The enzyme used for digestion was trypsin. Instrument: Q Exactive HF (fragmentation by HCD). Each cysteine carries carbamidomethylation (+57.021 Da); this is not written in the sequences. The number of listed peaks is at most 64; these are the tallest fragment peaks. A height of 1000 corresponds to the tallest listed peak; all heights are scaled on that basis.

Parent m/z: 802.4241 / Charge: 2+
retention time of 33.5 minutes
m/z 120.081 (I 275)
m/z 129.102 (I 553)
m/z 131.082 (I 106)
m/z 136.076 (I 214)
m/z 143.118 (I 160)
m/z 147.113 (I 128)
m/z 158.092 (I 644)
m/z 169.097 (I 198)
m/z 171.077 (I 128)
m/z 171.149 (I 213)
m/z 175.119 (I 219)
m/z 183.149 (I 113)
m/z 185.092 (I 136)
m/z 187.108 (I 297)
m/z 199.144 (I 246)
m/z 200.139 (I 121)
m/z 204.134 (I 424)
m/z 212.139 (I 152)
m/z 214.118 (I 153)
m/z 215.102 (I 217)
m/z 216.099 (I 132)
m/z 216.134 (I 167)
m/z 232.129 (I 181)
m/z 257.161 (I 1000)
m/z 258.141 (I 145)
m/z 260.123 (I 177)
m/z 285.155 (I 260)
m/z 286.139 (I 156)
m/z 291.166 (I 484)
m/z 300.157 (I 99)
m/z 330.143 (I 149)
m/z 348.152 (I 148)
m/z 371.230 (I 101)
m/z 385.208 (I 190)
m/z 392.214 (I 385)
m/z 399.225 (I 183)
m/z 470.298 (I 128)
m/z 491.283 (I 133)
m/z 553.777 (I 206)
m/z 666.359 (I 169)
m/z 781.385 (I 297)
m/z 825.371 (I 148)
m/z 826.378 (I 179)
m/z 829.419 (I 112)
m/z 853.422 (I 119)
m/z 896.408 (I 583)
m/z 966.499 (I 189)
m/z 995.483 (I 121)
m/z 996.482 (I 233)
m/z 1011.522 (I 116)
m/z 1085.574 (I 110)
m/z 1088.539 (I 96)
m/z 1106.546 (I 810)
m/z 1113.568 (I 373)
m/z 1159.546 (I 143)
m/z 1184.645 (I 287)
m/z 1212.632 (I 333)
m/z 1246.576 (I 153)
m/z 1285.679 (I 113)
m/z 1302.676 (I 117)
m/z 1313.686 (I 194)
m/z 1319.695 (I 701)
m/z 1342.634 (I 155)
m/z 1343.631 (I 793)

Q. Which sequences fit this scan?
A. {"VVEGLPIN[+0.9840]DFSREK": 0.99}

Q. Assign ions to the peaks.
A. immonium F at 120.081 | y1-H2O at 129.102 | y1 at 147.113 | a2 at 171.149 | b2 at 199.144 | internal VEG at 286.139 | internal EGL at 300.157 | b4 at 385.208 | internal VEGL at 399.225 | y9²⁺ at 553.777 | y5 at 666.359 | y6 at 781.385 | y7 at 896.408 | y9-H2O at 1088.539 | y9 at 1106.546

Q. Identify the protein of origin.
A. Malate dehydrogenase (MDH1, A0A9L0S5Z4), residues 317 to 330 (not unique: other genes encoding it, 1).

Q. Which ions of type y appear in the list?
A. y1, y5, y6, y7 and y9.

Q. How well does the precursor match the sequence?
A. The calculated m/z equals 802.4199; accordingly, the error equals +5.2 ppm.